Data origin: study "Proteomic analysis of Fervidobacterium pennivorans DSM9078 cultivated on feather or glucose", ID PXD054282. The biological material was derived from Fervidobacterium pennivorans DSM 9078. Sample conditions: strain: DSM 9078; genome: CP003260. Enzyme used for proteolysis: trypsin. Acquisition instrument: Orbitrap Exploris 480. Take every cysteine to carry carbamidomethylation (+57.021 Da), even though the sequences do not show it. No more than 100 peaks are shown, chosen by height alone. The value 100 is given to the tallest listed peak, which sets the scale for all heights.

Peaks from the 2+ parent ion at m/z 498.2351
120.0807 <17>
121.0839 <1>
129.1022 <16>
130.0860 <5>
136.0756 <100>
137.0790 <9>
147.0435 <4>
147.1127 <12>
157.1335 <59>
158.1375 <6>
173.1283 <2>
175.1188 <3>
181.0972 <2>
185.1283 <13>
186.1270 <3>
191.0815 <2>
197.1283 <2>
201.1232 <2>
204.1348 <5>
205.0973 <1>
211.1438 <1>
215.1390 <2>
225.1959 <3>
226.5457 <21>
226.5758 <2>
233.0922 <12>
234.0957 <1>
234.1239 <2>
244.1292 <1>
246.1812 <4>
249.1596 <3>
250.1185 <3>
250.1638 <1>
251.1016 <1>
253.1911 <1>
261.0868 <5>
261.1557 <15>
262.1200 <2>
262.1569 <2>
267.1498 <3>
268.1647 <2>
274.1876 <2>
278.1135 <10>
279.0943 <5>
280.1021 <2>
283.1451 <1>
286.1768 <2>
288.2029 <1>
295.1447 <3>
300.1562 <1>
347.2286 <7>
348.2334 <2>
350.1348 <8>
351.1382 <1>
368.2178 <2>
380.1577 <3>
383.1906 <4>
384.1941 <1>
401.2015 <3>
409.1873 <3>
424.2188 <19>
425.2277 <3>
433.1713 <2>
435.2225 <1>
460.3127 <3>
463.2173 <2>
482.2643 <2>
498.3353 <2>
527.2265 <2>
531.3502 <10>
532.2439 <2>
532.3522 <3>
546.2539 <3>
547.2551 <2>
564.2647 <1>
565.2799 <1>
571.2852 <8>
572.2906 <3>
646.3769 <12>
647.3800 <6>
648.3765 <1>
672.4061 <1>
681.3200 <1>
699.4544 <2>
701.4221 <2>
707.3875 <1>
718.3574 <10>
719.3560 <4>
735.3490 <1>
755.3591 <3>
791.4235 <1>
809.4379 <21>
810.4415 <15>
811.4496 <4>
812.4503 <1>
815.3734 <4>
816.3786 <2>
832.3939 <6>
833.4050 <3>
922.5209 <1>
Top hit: YNFFYGGK (high)
Mods: none | Precursor error: +0.8 ppm | Intensity explained: 46% | Bonds covered: 7 of 7 | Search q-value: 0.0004 | Source protein: ABC-type Fe3+-hydroxamate transport system, periplasmic component (Ferpe_0795, H9UBL8) | Location: 295-302 | Specificity: one end was not made by the enzyme
Ion assignments:
147.1127 y1
204.1348 y2
261.1557 y3
424.2188 y4
571.2852 y5
718.3574 y6
832.3939 y7
278.1135 b2
129.1022 y1-H2O
130.0860 y1-NH3
244.1292 y3-NH3
815.3734 y7-NH3
261.0868 b2-NH3
250.1185 a2
234.1239 int NF-CO
262.1200 int NF
267.1498 int FF-CO
295.1447 int FF
409.1873 int NFF
120.0807 imm F
136.0756 imm Y
121.0839 imm F iso1
137.0790 imm Y iso1
262.1569 y3 iso1
572.2906 y5 iso1
719.3560 y6 iso1
816.3786 y7-NH3 iso1